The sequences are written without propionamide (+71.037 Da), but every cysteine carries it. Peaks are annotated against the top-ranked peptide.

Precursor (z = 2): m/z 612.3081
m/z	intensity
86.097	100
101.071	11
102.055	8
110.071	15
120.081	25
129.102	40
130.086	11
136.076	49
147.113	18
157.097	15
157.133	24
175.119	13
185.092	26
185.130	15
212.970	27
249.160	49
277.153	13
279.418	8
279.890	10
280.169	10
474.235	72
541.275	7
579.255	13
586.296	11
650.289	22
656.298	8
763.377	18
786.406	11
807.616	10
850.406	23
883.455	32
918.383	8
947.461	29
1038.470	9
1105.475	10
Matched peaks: 86.097 is immonium L/I; 101.071 is immonium Q; 102.055 is immonium E; 136.076 is immonium Y; 157.097 is int(PS-CO); 157.133 is int(IA-CO); 175.119 is y1; 185.092 is int(PS); 185.130 is int(IA); 249.160 is a2; 277.153 is b2; 474.235 is y8 2+; 579.255 is y4; 586.296 is y5-CH4SO; 650.289 is y5; 763.377 is y6; 786.406 is y7-CH4SO; 850.406 is y7; 947.461 is y8
ID: YIPSIAEQM(ox)R - 0.99
Modified residues: oxidation on M9
Precursor error: +0.0 ppm
Intensity explained: 68%
Backbone bonds with an ion: 6 of 9
From protein: Tumor necrosis factor receptor superfamily member 6 (FAS, P51867)
Residues: 224-233
Protein's organism: Bos taurus
Observed mass: 1222.602 Da

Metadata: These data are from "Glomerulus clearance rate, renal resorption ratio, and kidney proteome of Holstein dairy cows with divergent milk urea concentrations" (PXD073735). The sample analysed here came from Bos taurus. Sample conditions: strain: German Holstein; material: kidney cortex and medulla; medium: total mixed ration, 15% crude protein. Peptides were generated by digestion with trypsin. Acquisition instrument: Q Exactive HF.